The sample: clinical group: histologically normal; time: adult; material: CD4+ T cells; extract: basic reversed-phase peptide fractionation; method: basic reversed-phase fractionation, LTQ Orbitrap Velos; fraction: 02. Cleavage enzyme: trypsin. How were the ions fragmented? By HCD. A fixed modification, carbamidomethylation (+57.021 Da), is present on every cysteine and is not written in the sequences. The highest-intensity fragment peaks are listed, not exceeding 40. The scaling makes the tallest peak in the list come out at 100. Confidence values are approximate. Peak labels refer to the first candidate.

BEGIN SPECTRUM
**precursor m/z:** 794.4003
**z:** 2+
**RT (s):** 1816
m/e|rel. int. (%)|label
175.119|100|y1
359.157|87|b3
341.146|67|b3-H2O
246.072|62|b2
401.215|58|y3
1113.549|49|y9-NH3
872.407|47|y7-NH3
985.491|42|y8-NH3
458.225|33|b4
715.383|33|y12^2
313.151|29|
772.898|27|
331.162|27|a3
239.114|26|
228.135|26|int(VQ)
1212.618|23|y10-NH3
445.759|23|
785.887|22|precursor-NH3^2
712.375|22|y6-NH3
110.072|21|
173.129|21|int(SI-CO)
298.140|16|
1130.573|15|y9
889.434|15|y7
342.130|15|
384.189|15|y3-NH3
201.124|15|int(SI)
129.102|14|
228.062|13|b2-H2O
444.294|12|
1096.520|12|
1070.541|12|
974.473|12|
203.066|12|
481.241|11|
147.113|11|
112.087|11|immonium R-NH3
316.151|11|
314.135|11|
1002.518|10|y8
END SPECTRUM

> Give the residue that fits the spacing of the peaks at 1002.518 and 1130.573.
The peaks are 128.055 apart, matching glutamine (Q) with residue mass 128.059.

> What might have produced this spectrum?
(+43.01)-DSIVQLCTARPER (0.99)